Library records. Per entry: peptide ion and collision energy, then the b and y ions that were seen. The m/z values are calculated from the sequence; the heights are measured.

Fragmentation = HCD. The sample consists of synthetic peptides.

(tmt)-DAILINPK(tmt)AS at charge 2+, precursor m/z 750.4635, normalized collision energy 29
  345.1971|74 [b1]
  416.2343|68 [b2]
  529.3184|97 [b3]
  534.3448|5 [y3]
  631.3976|100 [y4]
  642.4024|82 [b4]
  662.4236|83 [b8^2+]
  697.9422|99 [b9^2+]
  745.4406|67 [y5]
  755.4865|59 [b5]
  858.5247|29 [y6]
  869.5294|38 [b6]
  971.6087|29 [y7]
  1084.6927|10 [y8]
  1155.7299|14 [y9]

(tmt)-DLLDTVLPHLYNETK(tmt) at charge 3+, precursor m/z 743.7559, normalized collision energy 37
  345.1971|11 [b1]
  376.2757|25 [y1]
  458.2812|11 [b2]
  477.3234|34 [y2]
  567.3113|17 [y7^2+]
  571.3653|15 [b3]
  606.3660|22 [y3]
  615.8376|34 [y8^2+]
  617.3557|36 [b9^2+]
  672.3797|4 [y9^2+]
  673.8977|10 [b10^2+]
  686.3922|53 [b4]
  720.4089|52 [y4]
  755.4294|3 [b11^2+]
  772.4377|2 [y11^2+]
  787.4399|74 [b5]
  812.4508|2 [b12^2+]
  876.9721|2 [b13^2+]
  883.4723|98 [y5]
  886.5083|93 [b6]
  996.5563|58 [y6]
  999.5924|100 [b7]
  1133.6152|15 [y7]
  1230.6680|25 [y8]
  1233.7041|2 [b9]

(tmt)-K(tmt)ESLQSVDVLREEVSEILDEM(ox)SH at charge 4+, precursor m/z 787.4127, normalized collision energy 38
  156.0768|100 [y1]
  243.1088|36 [y2]
  358.7390|6 [b2^2+]
  390.1442|4 [y3]
  402.2550|6 [b3^2+]
  458.7970|6 [b4^2+]
  522.8263|20 [b5^2+]
  566.3423|9 [b6^2+]
  587.4281|6 [b1]
  615.8765|9 [b7^2+]
  658.0421|13 [b13^3+]
  673.3900|39 [b8^2+]
  691.0648|9 [b14^3+]
  722.9242|10 [b9^2+]
  763.0897|73 [b16^3+]
  779.4662|4 [b10^2+]
  800.7844|24 [b17^3+]
  876.8214|52 [b19^3+]
  919.8356|10 [b20^3+]
  986.5594|9 [b13^2+]
  1036.0936|5 [b14^2+]
  1079.6096|6 [b15^2+]
  1144.1309|42 [b16^2+]
  1200.6730|15 [b17^2+]
  1314.7285|10 [b19^2+]
  1379.2498|5 [b20^2+]

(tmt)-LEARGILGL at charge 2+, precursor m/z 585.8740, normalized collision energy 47
  132.1019|31 [y1]
  189.1234|35 [y2]
  302.2074|9 [y3]
  343.2543|63 [b1]
  350.2212|41 [b4^2+]
  378.7319|22 [b5^2+]
  435.2740|13 [b6^2+]
  472.2969|100 [b2]
  491.8160|6 [b7^2+]
  543.3340|46 [b3]
  628.4141|7 [y6]
  699.4512|54 [y7]
  828.4938|24 [y8]

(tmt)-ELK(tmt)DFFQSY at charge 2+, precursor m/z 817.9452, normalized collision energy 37
  182.0812|8 [y1]
  269.1132|3 [y2]
  359.2128|19 [b1]
  472.2969|18 [b2]
  472.7945|100 [b4^2+]
  546.3287|30 [b5^2+]
  619.8629|30 [b6^2+]
  683.8922|38 [b7^2+]
  727.4082|10 [b8^2+]
  829.5547|3 [b3]
  944.5817|15 [b4]
  1091.6501|6 [b5]
  1163.5934|4 [y7]
  1238.7185|5 [b6]
  1276.6775|5 [y8]
  1366.7771|1 [b7]

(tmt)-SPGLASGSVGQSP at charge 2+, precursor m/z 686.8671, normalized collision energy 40
  116.0706|90 [y1]
  203.1026|100 [y2]
  317.2022|66 [b1]
  471.2765|25 [b3]
  584.3605|90 [b4]
  655.3976|94 [b5]
  742.4297|30 [b6]
  799.4511|36 [b7]
  886.4832|99 [b8]
  985.5516|21 [b9]
  1042.5730|21 [b10]
  1170.6316|10 [b11]

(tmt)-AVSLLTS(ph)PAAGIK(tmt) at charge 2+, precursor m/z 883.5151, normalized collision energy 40
  301.2073|93 [b1]
  376.2757|87 [y1]
  400.2757|62 [b2]
  487.3078|100 [b3]
  489.3598|15 [y2]
  546.3813|52 [y3]
  600.3918|83 [b4]
  617.4184|38 [y4]
  688.4555|10 [y5]
  713.4759|61 [b5]
  785.5082|66 [y6]
  814.5236|12 [b6]

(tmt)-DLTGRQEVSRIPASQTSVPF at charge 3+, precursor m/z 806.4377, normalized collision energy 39
  166.0863|3 [y1]
  263.1390|100 [y2]
  345.1971|25 [b1]
  386.7294|7 [b5^2+]
  450.7587|2 [b6^2+]
  458.2812|6 [b2]
  515.2800|6 [b7^2+]
  559.3289|6 [b3]
  564.8141|5 [b8^2+]
  608.3302|2 [b9^2+]
  616.3503|3 [b4]
  645.3461|2 [y12^2+]
  686.3807|21 [b10^2+]
  742.9228|2 [b11^2+]
  772.4515|2 [b5]
  870.4837|5 [b14^2+]
  900.5101|2 [b6]
  934.5130|5 [b15^2+]
  985.0369|6 [b16^2+]
  1028.5529|8 [b17^2+]
  1029.5526|3 [b7]
  1037.0580|2 [y19^2+]

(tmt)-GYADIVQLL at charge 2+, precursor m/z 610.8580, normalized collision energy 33
  132.1019|5 [y1]
  245.1860|20 [y2]
  373.2445|2 [y3]
  450.2550|1 [b2]
  521.2921|2 [b3]
  636.3190|56 [b4]
  749.4031|100 [b5]
  848.4716|53 [b6]
  976.5301|42 [b7]

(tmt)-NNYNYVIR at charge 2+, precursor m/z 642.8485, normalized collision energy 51
  175.1190|80 [y1]
  288.2030|10 [y2]
  344.2131|44 [b1]
  387.2714|7 [y3]
  458.2561|100 [b2]
  550.3348|5 [y4]
  621.3194|44 [b3]
  664.3777|3 [y5]
  735.3623|59 [b4]
  827.4410|1 [y6]
  898.4257|3 [b5]
  941.4839|1 [y7]

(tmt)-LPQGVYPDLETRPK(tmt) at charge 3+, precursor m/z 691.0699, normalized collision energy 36
  237.1679|2 [y2^2+]
  343.2543|86 [b1]
  365.7423|37 [y4^2+]
  376.2757|8 [y1]
  430.2636|3 [y5^2+]
  440.3070|3 [b2]
  473.3285|34 [y2]
  486.8056|91 [y6^2+]
  568.3656|5 [b3]
  592.8455|20 [y8^2+]
  625.3871|18 [b4]
  674.3771|17 [y9^2+]
  723.9113|4 [y10^2+]
  724.4555|22 [b5]
  730.4773|9 [y4]
  752.4221|19 [y11^2+]
  799.9406|2 [b12^2+]
  816.4514|10 [y12^2+]
  848.4670|2 [b13^2+]
  859.5199|7 [y5]
  864.9777|100 [y13^2+]
  887.5188|17 [b6]
  972.6039|14 [y6]
  1087.6309|4 [y7]
  1099.5985|24 [b8]
  1184.6836|54 [y8]
  1341.7252|4 [b10]
  1347.7469|22 [y9]
  1446.8154|4 [y10]
  1503.8369|11 [y11]

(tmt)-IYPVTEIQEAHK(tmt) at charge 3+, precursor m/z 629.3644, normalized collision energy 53
  257.1710|10 [y2^2+]
  343.2543|70 [b1]
  376.2757|43 [y1]
  506.3176|100 [b2]
  513.3347|15 [y2]
  584.3718|5 [y3]
  603.3704|6 [b3]
  702.4388|13 [b4]
  713.4144|3 [y4]
  803.4865|6 [b5]
  932.5291|5 [b6]

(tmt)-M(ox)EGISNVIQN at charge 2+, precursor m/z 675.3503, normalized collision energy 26
  133.0608|3 [y1]
  261.1194|33 [y2]
  374.2034|7 [y3]
  563.2697|4 [b3]
  676.3537|23 [b4]
  763.3857|6 [b5]
  877.4287|51 [b6]
  976.4971|100 [b7]
  1089.5812|89 [b8]

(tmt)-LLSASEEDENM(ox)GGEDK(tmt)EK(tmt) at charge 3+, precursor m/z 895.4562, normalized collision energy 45
  343.2543|100 [b1]
  376.2757|42 [y1]
  431.7917|17 [y3^2+]
  456.3383|49 [b2]
  489.3052|2 [y4^2+]
  505.3183|19 [y2]
  543.3704|48 [b3]
  582.3373|2 [y6^2+]
  610.8480|7 [y7^2+]
  614.4075|24 [b4]
  701.4395|17 [b5]
  830.4821|14 [b6]
  862.5762|8 [y3]
  959.5247|6 [b7]
  977.6031|2 [y4]
  1074.5516|18 [b8]
  1163.6672|2 [y6]
  1203.5942|4 [b9]
  1220.6887|3 [y7]
  1317.6372|3 [b10]